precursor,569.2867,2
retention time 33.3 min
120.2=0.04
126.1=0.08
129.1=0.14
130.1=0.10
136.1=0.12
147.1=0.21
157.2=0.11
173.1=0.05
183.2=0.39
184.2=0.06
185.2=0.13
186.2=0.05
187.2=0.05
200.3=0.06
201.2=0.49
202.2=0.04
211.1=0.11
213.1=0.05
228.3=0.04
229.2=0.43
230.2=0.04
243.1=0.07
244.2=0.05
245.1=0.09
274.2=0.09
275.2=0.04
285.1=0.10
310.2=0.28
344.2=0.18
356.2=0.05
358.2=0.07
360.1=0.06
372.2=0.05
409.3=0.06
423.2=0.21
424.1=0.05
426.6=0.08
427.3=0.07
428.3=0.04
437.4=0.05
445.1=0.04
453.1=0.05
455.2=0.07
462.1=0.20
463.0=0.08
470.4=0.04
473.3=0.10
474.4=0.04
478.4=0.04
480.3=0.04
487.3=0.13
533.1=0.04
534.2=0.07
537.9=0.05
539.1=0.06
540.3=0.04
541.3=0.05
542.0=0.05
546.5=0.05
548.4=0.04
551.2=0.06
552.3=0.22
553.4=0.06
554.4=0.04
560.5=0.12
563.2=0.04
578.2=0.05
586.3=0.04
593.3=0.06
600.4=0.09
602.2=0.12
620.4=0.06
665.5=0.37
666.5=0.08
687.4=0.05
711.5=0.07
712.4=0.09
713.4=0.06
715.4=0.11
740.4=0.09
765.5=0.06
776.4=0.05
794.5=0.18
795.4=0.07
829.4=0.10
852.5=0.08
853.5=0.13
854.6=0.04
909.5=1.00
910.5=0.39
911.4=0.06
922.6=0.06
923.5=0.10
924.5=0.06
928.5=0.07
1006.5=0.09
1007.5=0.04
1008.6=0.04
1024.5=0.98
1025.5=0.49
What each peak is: 147.1 y1 +K | 310.2 y2 +Y | 423.2 y3 +L | 552.3 y4 +E | 665.5 y5 +L | 794.5 y6 +E | 909.5 y7 +D | 1024.5 y8 +D | 229.2 b2 +LD | 344.2 b3 +D | 473.3 b4 +E | 586.3 b5 +L | 715.4 b6 +E | 129.1 y1-H2O | 534.2 y4-H2O | 776.4 y6-H2O | 1006.5 y8-H2O | 211.1 b2-H2O | 201.2 a2 | 560.5 p-H2O++ | 136.1 imm(Y) | 424.1 y3 isotope | 474.4 b4 isotope | 553.4 y4 isotope | 666.5 y5 isotope | 795.4 y6 isotope | 910.5 y7 isotope | 1025.5 y8 isotope
Match: LDDELELYK (99%)
Formula: C51H80N10O19; Error: -1.1 ppm; Bonds covered: 8 of 8; Order not fixed by the main ion series: none

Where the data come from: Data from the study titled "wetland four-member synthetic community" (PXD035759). The proteins were cleaved with trypsin. These are HCD spectra acquired on LTQ Orbitrap Elite. Fragment m/z values are accurate only to about 0.5.